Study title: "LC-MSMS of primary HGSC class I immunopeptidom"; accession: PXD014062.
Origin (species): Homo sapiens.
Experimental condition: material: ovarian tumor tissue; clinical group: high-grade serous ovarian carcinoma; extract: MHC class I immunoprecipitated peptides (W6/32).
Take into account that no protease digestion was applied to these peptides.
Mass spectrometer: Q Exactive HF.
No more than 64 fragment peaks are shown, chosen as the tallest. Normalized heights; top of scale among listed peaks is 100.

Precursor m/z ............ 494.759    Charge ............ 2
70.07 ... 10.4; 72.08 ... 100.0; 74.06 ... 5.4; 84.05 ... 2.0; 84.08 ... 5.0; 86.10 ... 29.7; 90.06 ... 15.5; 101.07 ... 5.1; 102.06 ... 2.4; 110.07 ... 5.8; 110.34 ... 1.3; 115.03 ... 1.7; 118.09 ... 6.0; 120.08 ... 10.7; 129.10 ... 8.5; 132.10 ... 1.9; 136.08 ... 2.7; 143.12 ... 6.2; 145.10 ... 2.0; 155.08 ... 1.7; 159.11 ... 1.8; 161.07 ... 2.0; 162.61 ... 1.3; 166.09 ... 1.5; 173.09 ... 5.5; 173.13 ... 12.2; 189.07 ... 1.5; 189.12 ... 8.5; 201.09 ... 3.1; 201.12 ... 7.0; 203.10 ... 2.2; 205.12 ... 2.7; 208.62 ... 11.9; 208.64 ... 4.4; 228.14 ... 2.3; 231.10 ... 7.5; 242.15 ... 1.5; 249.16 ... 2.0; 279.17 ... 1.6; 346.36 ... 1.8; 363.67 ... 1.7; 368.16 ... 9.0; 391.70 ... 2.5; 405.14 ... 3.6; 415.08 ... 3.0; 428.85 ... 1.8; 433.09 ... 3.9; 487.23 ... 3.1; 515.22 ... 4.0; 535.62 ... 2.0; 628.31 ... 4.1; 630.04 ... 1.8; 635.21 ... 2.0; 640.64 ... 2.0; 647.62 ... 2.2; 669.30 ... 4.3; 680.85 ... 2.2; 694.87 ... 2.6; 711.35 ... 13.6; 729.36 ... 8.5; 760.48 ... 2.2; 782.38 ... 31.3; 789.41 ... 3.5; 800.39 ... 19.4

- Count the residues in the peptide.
  Its length is 9 residues.

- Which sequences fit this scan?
  1. TEHFLTAVA | 0.99

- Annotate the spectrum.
  72.08 immonium V
782.38 b7-H2O+
86.10 immonium L/I
800.39 b7+
90.06 y1+
711.35 b6-H2O+
120.08 immonium F
368.16 b3+
189.12 y2+
729.36 b6+
231.10 b2+
110.07 immonium H
173.09 int(TA)
74.06 a1+
628.31 b5+
515.22 b4+
487.23 a4+
391.70 b7-H2O++
102.06 immonium E
203.10 a2+
145.10 int(TA-CO)
84.05 immonium E-H2O
155.08 int(TA-H2O)
242.15 y3-H2O+